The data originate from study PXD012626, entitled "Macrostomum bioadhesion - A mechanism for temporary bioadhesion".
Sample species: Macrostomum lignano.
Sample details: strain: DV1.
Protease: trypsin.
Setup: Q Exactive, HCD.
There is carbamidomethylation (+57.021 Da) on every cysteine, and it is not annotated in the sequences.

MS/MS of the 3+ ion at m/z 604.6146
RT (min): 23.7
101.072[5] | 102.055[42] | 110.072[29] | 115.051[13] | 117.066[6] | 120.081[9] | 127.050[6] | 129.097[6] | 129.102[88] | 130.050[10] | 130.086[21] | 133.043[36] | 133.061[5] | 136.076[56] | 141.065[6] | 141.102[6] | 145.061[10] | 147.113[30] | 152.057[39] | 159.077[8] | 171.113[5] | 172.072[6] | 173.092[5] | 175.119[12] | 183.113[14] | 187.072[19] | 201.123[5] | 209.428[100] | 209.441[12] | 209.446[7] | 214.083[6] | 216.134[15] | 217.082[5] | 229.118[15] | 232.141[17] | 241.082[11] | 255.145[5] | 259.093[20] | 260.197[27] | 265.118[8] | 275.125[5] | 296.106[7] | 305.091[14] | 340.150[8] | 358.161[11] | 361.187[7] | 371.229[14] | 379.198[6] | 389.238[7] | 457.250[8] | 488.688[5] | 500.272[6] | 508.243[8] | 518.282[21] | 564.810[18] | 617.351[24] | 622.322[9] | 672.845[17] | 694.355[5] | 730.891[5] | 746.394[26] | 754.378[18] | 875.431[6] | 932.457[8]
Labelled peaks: 129.102 [y1-H2O] | 136.076 [Y immonium] | 102.055 [E immonium] | 147.113 [y1] | 260.197 [y2] | 746.394 [y6] | 617.351 [y5] | 130.086 [y1-NH3] | 518.282 [y4] | 216.134 [b2] | 371.229 [y3-H2O] | 358.161 [internal EEV] | 932.457 [y8] | 508.243 [b4] | 340.150 [internal EEV-H2O] | 389.238 [y3] | 361.187 [b3-H2O] | 500.272 [y4-H2O] | 379.198 [b3] | 172.072 [internal GGG] | 875.431 [y7]
Interpretation: SKYESGGGGGGEEVEELK (99%)
Elemental formula: C75H118N20O32
Monoisotopic mass: 1810.8221 Da
Intensity explained: 43%
Bond coverage: 11 of 17
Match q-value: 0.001